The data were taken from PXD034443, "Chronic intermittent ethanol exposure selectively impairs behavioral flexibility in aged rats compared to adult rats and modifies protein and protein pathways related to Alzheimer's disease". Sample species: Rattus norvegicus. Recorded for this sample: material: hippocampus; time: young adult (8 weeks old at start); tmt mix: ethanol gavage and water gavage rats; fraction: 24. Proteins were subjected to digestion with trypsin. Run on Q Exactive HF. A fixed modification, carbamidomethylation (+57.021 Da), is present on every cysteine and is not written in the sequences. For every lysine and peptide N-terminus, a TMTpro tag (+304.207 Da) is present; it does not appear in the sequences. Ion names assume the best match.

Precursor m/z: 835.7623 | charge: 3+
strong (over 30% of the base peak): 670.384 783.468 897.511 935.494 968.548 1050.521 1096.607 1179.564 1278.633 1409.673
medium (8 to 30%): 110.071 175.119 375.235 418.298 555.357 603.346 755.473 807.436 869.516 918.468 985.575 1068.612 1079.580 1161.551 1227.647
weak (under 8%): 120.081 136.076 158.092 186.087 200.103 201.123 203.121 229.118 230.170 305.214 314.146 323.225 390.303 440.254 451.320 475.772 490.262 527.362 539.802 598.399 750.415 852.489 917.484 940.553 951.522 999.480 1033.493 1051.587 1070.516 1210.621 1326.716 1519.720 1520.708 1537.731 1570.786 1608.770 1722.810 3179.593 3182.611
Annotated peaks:
| m/z | ion |
|---|---|
| 110.071 | imm H |
| 120.081 | imm F |
| 158.092 | y1-NH3 |
| 175.119 | y1 |
| 186.087 | internal NA |
| 200.103 | internal AQ |
| 201.123 | internal SL |
| 229.118 | internal DI |
| 305.214 | tag ion |
| 314.146 | internal NAQ |
| 375.235 | y3 |
| 390.303 | a1 |
| 418.298 | b1 |
| 440.254 | b5-H2O++ |
| 475.772 | b6-H2O++ |
| 490.262 | y4 |
| 527.362 | a2 |
| 539.802 | b7-H2O++ |
| 555.357 | b2 |
| 603.346 | y5 |
| 670.384 | b3 |
| 750.415 | y6 |
| 755.473 | a4 |
| 783.468 | b4 |
| 807.436 | y7 |
| 869.516 | a5 |
| 897.511 | b5 |
| 917.484 | y8-H2O |
| 935.494 | y8 |
| 940.553 | a6 |
| 951.522 | b6-NH3 |
| 968.548 | b6 |
| 1033.493 | y9-NH3 |
| 1050.521 | y9 |
| 1068.612 | a7 |
| 1079.580 | b7-NH3 |
| 1096.607 | b7 |
| 1161.551 | y10-H2O |
| 1179.564 | y10 |
| 1210.621 | b8-NH3 |
| 1227.647 | b8 |
| 1278.633 | y11 |
| 1326.716 | b9 |
| 1409.673 | y12 |
| 1519.720 | y13-H2O |
| 1520.708 | y13-NH3 |
| 1537.731 | y13 |
| 1570.786 | b11 |
| 1608.770 | y14 |
| 1722.810 | y15 |
Candidate: LHDINAQMVEDQGFLDSLR
How sure: 99%
Mods: only the fixed ones; Calculated monoisotopic mass: 2504.2654 Da; Precursor error: -0.1 ppm; Bonds covered: 17 of 18; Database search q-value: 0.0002; Protein match: AP-2 complex subunit beta (Ap2b1, P62944); Protein positions: 148-166; Measured neutral mass: 2504.265 Da; Residues whose order the peaks leave open: S17-L18